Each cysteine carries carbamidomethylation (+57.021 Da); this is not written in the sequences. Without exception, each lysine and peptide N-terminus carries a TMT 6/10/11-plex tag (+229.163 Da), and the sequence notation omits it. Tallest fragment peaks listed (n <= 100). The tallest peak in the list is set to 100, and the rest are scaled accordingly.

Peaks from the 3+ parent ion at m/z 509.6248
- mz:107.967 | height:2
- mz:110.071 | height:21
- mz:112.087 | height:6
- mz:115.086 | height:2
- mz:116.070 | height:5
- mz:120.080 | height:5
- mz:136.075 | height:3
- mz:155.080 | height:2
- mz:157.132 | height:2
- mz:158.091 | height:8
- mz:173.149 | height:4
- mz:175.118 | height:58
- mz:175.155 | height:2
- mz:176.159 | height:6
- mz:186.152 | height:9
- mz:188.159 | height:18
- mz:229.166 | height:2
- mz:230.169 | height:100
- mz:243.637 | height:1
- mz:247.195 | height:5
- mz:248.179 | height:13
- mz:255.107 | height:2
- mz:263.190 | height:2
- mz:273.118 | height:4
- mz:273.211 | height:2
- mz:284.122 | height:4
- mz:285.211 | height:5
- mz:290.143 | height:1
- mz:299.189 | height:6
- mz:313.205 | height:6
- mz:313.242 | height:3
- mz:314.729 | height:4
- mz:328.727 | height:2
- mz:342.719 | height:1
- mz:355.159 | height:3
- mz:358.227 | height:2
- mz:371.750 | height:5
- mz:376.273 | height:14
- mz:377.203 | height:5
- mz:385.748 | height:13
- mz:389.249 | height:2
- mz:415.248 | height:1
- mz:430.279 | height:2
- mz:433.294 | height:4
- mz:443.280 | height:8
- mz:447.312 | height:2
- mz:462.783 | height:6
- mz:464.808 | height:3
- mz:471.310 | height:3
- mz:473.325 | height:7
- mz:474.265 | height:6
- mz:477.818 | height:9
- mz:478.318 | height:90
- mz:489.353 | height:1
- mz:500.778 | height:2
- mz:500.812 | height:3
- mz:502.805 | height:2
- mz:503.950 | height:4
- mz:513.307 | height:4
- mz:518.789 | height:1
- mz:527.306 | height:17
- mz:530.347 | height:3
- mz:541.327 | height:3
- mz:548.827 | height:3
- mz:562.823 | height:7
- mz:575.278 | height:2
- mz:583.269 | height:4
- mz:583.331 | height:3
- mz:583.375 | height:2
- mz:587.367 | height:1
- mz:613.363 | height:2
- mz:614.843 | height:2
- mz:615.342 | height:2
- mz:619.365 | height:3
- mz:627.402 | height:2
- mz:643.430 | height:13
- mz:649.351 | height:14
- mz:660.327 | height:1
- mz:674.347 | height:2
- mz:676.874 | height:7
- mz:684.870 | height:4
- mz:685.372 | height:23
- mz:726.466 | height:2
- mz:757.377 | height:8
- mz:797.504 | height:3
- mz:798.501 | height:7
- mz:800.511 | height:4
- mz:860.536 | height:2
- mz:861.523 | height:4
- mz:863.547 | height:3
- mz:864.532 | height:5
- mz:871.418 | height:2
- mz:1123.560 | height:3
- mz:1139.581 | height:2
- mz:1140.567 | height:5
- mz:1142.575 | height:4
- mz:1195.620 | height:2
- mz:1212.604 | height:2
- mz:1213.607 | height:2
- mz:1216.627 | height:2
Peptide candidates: {"S[-18.0106]KNPGEALDR": 0.90}
Elemental formula: C60[13C]8H113N17[15N]2O20 | Calculated monoisotopic mass: 1525.8618 Da | Error: -6.1 ppm | Share of listed intensity explained: 40% | Cleavages seen: 9 of 9 | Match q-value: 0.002
Matched peaks:
112.087 R-17 immonium
158.091 y1-17
175.118 y1
230.169 whole tag
273.118 y2-17
284.122 int PGE
290.143 y2
299.189 b1
328.727 b2^2
355.159 int PGEA
385.748 b3^2
462.783 b5^2
474.265 y4
503.950 p-17^3
518.789 b6-17^2
527.306 b6^2
562.823 b7^2
583.269 int PGEALD
614.843 y9^2
615.342 y9^2 M+1
619.365 b8^2
660.327 y6
676.874 b9^2
757.377 y7
871.418 y8

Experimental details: Species sampled: Mus musculus. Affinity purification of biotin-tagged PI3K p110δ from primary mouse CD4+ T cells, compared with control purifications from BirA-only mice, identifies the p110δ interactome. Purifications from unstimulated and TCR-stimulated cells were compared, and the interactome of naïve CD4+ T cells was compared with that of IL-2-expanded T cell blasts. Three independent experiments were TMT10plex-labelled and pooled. Sample conditions: material: CD4+ T cell blasts; extract: streptavidin affinity purification; mixed: p110δ-AviTag vs control pull-down, unstimulated vs TCR-stimulated. Digest: trypsin. The peptide ions were fragmented by HCD; the mass spectrometer was Q Exactive Plus.